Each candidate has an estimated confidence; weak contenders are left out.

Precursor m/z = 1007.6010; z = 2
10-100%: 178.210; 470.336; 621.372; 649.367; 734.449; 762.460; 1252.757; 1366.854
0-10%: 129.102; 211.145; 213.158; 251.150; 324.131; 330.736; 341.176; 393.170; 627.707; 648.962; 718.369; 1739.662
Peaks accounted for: 129.10 (y1-H2O), 211.15 (internal LP), 213.16 (b2), 251.15 (internal HL), 324.13 (internal GEH), 470.34 (y4), 621.37 (a6), 649.37 (b6), 762.46 (b7), 1252.76 (y12)
Matches:
* VLIGEHLPTLLAESAPLIK (prob. 60%)

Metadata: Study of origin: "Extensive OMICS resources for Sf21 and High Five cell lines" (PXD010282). The study covers Spodoptera frugiperda and Trichoplusia ni. Experimental condition: strain: High Five; material: cells; extract: tryptic peptides, high pH reversed-phase prefractionated; method: MaxQuant Andromeda peak list, HCD FTMS. Digestion: trypsin. Fragments with a clear isotope pattern were recalculated as singly charged ions.